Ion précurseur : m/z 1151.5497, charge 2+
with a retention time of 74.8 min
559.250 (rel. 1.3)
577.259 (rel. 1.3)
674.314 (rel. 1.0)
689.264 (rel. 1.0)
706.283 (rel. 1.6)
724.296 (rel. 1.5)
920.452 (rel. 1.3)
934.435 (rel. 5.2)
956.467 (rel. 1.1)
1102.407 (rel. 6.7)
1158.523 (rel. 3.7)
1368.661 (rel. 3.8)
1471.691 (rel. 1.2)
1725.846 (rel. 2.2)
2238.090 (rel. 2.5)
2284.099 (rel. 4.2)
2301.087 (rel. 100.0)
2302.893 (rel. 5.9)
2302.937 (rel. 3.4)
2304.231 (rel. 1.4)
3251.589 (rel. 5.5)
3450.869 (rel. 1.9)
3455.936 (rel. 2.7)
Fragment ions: y10 1158.523, y12 1368.661, y15 1725.846, y17++ 956.467, b5 577.259, b6 724.296, b8 934.435, b5-H2O 559.250, b6-H2O 706.283
Match: FNESVM[+15.9949]PIPLPEIGDNQEEK (90%)
PTMs: oxidation on M6; Molecular formula: C100H156N24O36S; Calculated monoisotopic mass: 2301.0835 Da; Bonds covered: 5 of 19; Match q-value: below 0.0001; Measured neutral mass: 2301.085 Da

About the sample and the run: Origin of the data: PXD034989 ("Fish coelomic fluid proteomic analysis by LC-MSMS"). For digestion, trypsin was used. What were the spectra measured on? timsTOF Pro.